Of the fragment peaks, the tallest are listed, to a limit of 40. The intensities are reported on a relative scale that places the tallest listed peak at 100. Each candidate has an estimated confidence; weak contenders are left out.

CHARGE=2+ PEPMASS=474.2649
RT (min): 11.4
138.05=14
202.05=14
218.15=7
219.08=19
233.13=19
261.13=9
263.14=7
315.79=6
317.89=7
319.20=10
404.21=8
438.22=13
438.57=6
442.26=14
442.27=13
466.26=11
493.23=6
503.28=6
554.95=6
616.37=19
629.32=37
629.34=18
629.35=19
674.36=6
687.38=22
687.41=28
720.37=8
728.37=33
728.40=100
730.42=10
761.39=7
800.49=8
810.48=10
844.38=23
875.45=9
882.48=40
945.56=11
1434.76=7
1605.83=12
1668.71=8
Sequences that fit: {"M[Oxidation]IALVEGAK": "almost certain"}
Modified residues: oxidation on M1; Formula: C41H74N10O13S; Calculated mass: 946.5158 Da; Backbone bonds with an ion: 6 of 8; Stretches of unproven order: E6-G7, A8-K9
Ions assigned:
138.05=14 [unknown]
202.05=14 [unknown]
218.15=7 [y2]
219.08=19 [unknown]
233.13=19 [a2]
261.13=9 [b2]
263.14=7 [unknown]
315.79=6 [unknown]
317.89=7 [unknown]
319.20=10 [unknown]
404.21=8 [y4]
438.22=13 [unknown]
438.57=6 [unknown]
442.26=14 [unknown]
442.27=13 [unknown]
466.26=11 [unknown]
493.23=6 [unknown]
503.28=6 [y5]
554.95=6 [unknown]
616.37=19 [y6]
629.32=37 [unknown]
629.34=18 [unknown]
629.35=19 [unknown]
674.36=6 [unknown]
687.38=22 [unknown]
687.41=28 [y7]
720.37=8 [unknown]
728.37=33 [unknown]
728.40=100 [unknown]
730.42=10 [unknown]
761.39=7 [unknown]
800.49=8 [y8]
810.48=10 [unknown]
844.38=23 [unknown]
875.45=9 [unknown]
882.48=40 [unknown]
945.56=11 [unknown]
1434.76=7 [unknown]
1605.83=12 [unknown]
1668.71=8 [unknown]

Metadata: The enzyme used for digestion was trypsin. Instrument: Q Exactive HF.